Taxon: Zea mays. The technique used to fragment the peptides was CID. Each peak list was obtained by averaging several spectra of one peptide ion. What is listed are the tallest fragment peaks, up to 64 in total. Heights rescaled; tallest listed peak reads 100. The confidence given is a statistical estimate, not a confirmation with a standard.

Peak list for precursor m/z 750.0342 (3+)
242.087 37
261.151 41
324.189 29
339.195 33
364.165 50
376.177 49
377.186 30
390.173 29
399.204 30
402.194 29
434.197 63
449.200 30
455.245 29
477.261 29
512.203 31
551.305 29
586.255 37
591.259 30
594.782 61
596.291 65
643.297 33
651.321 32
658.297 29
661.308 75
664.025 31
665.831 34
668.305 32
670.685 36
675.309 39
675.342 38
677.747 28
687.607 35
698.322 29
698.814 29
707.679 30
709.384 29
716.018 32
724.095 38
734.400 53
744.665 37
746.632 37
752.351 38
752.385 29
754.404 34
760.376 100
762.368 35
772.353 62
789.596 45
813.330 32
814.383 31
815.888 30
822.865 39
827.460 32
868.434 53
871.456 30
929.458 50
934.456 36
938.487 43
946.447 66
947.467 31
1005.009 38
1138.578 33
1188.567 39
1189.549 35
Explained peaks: [(261.151, "y3"), (376.177, "y4"), (661.308, "y7"), (760.376, "y8"), (946.447, "y9"), (594.782, "y12 2+"), (651.321, "y13 2+"), (822.865, "y16 2+"), (434.197, "b4"), (1188.567, "b12"), (643.297, "y7-H2O"), (586.255, "y12-NH3 2+"), (814.383, "y16-NH3 2+"), (934.456, "y19-H2O 2+"), (390.173, "int NFAG")]
What it could be:
1. TNFAGIN[Deamidated]VELGANWVEGVN[Deamidated]GGK (0.80)
2. TN[Deamidated]FAGINVELGANWVEGVN[Deamidated]GGK (0.10)
Same sequence; the site is what is uncertain.
Protein match: Polyamine oxidase 1 (MPAO1, O64411)